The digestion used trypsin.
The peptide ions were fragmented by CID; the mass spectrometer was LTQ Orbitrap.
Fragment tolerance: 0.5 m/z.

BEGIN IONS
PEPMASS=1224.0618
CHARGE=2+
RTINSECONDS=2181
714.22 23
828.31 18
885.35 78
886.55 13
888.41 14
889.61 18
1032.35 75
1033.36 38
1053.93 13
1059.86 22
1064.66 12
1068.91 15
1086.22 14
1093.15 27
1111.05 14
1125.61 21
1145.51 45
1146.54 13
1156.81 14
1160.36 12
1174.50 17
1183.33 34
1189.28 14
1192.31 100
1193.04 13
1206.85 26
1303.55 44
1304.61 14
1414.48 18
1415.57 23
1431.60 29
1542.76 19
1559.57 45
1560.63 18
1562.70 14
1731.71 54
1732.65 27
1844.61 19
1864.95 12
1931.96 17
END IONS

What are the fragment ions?
885.35  y7+
1032.35  y8+
1731.71  y15+
1145.51  y9+
1559.57  y13+
1303.55  y11+
1033.36  y8+ isotope
1431.60  y12+
1732.65  y15+ isotope
714.22  y5+
1415.57  b14+
1560.63  y13+ isotope
828.31  y6+
1931.96  y17+
1068.91  y19++
1304.61  y11+ isotope
888.41  b9+
1562.70  b15+
886.55  y7+ isotope
1146.54  y9+ isotope
1864.95  b18+

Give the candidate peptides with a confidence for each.
#1 TPIM[Oxidation]GSIGDQQSALFGNMC[Carbamidomethyl]FEK [confident, 99%]

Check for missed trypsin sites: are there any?
Missed cleavages: none.

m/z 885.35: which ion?
Ion y7+ is the peak at m/z 885.35: the last 7 residues (GNMCFEK), charge 1+.